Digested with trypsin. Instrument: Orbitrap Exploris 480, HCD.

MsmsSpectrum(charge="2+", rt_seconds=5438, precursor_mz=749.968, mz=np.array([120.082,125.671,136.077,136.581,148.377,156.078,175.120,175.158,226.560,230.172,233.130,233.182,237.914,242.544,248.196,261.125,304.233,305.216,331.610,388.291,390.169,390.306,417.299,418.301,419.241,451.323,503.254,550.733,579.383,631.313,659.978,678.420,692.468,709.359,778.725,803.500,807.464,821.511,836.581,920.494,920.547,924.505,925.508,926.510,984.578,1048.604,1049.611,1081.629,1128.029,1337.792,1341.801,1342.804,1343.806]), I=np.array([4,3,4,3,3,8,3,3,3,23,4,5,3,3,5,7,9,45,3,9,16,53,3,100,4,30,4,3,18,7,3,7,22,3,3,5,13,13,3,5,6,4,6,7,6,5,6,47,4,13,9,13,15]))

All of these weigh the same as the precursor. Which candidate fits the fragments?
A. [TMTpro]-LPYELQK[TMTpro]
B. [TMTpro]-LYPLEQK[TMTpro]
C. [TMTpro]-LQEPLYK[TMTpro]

A
Matched fragment ions of the b and y series: 11 for A, 8 for B and 4 for C.

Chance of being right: 99%
Assignments:
imm. Y 136.077
int. PY-CO 233.130
int. PY 261.125
whole tag 305.216
int. PYE 390.169
a1 390.306
b1 418.301
y1 451.323
int. PYEL 503.254
y2 579.383
int. PYELQ 631.313
b3 678.420
y3 692.468
y4-H2O 803.500
b4 807.464
y4 821.511
b5 920.547
y5 984.578
b6 1048.604
b6+i 1049.611
y6 1081.629